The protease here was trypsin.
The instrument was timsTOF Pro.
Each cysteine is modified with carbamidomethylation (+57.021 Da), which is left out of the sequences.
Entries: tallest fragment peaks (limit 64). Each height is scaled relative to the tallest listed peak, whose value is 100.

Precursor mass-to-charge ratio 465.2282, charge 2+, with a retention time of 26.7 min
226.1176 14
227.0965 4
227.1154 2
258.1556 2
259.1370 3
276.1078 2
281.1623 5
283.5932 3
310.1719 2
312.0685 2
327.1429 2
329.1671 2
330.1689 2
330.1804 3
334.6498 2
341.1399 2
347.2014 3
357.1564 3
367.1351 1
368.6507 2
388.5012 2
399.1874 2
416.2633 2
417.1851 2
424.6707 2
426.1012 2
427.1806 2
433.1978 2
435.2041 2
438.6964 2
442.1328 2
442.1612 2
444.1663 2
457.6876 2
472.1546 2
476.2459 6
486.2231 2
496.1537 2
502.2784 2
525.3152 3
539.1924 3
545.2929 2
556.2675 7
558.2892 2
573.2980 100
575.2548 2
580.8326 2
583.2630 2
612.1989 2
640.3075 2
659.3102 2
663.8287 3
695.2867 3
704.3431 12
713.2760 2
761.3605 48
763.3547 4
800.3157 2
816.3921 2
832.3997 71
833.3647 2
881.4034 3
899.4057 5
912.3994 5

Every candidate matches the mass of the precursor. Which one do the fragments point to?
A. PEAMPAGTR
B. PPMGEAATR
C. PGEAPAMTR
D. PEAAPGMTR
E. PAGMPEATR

(E)

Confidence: 0.99
Fragment assignments: 226.12 [b3], 258.16 [y2-H2O], 259.14 [y2-NH3], 330.18 [y3-NH3], 347.20 [y3], 357.16 [b4], 399.19 [internal PEAT], 476.25 [y4], 556.27 [y5-NH3], 573.30 [y5], 583.26 [b6], 704.34 [y6], 761.36 [y7], 832.40 [y8]